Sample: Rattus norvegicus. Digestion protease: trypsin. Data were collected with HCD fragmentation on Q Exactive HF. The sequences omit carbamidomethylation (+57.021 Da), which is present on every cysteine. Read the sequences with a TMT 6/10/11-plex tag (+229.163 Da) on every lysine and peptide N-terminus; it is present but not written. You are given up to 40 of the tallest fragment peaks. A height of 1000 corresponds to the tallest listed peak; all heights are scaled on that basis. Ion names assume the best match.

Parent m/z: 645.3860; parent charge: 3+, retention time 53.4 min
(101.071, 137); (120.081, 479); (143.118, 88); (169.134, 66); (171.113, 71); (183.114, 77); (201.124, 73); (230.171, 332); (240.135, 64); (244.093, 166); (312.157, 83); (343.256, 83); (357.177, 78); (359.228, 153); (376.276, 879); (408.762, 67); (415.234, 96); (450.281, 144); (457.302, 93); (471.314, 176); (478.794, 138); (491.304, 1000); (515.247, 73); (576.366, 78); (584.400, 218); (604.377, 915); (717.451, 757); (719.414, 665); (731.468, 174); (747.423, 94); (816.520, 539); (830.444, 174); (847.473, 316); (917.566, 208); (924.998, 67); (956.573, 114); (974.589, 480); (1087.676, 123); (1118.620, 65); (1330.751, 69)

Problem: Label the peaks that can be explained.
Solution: 376.28 [y1 +K]; 491.30 [y2 +D]; 719.41 [y4 +DI]; 847.47 [y5 +Q]; 1118.62 [y8 +TGL]; 343.26 [b1 +L]; 457.30 [b2 +N]; 717.45 [b4 +FI]; 816.52 [b5 +V]; 917.57 [b6 +T]; 974.59 [b7 +G]; 1087.68 [b8 +L]; 1330.75 [b10 +QD]; 830.44 [y5-NH3]; 415.23 [y5-H2O++]; 956.57 [b7-H2O]; 576.37 [a3]; 143.12 [int GL-CO]; 171.11 [int GL]; 183.11 [int VT-H2O]; 201.12 [int VT]; 244.09 [int QD]; 357.18 [int LQD]; 101.07 [immonium Q]; 120.08 [immonium F]; 230.17 [tag ion]

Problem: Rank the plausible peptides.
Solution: LNFIVTGLQDIDK (firm)